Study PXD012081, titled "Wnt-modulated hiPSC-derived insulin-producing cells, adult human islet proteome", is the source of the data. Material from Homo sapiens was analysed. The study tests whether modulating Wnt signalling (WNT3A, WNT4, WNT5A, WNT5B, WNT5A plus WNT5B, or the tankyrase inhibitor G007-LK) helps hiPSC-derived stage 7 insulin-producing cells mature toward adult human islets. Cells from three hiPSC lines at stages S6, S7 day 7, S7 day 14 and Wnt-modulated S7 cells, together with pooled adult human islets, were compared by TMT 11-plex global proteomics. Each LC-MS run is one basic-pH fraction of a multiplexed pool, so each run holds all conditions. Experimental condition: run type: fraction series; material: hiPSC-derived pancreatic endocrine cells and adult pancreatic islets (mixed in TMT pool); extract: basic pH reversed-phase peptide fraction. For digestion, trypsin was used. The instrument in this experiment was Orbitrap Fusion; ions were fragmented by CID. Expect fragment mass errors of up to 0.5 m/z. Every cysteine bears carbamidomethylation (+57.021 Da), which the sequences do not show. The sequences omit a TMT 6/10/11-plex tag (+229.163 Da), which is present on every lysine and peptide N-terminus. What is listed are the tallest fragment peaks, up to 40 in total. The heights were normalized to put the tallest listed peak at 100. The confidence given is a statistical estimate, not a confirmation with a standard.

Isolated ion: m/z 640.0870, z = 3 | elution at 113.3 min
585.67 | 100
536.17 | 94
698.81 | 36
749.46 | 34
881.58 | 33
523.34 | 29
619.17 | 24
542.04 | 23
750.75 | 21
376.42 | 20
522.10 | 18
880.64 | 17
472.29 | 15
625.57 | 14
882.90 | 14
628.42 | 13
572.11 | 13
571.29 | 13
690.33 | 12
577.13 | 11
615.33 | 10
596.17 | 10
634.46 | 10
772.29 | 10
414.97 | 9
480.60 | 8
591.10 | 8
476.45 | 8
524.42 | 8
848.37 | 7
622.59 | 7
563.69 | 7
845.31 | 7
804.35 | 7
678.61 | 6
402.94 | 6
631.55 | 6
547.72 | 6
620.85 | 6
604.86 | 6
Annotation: 376.42 [y1]; 414.97 [b3 2+]; 523.34 [y2]; 524.42 [y2 13C]; 536.17 [b5 2+]; 585.67 [b6 2+]; 634.46 [precursor-H2O 3+]; 698.81 [b8 2+]; 749.46 [y4]; 772.29 [b9 2+]
Potential peptides:
1. KLQNQVLLFK | 99%
Monoisotopic mass: 1917.2384 Da
Mass error: +0.4 ppm
Intensity explained: 49%
Measured neutral mass: 1917.239 Da